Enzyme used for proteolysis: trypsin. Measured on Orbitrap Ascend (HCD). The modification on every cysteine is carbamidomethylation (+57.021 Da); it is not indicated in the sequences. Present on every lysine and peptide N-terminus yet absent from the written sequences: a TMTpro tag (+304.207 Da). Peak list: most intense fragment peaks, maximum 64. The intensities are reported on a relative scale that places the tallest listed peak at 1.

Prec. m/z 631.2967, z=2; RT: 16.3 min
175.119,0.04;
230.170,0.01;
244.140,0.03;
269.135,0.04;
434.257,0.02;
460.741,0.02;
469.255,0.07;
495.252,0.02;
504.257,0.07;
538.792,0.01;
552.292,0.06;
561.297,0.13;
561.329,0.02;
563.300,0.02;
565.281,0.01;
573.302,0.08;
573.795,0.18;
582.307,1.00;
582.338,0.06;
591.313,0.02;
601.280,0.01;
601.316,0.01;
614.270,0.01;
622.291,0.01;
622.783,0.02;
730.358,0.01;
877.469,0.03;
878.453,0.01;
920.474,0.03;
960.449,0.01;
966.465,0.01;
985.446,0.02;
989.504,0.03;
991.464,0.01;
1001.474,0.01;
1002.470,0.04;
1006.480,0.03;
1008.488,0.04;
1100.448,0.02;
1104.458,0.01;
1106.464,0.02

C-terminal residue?
That is arginine (R).

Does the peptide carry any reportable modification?
Yes, modified as follows: phosphorylation on S7.

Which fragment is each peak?
m/z 175.119: y1 +R
m/z 434.257: b1 +E
m/z 563.300: b2 +E
m/z 920.474: b6
m/z 460.741: b6++
m/z 244.140: y2-H3PO4
m/z 601.316: y6-H3PO4
m/z 730.358: y7-H3PO4
m/z 989.504: b7-H3PO4
m/z 495.252: b7-H3PO4++
m/z 582.307: prec-H3PO4++
m/z 622.291: prec-H2O++
m/z 622.783: prec-NH3++

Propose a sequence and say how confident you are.
* EESGGRS[Phospho]R (99%)

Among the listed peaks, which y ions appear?
y1.

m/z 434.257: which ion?
The identity of the m/z 434.257 peak is b1: the first residue (E), charge 1+.

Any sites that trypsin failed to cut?
1 missed: after R6.

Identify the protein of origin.
Huntingtin (HTT, P42858), residues 409 to 416.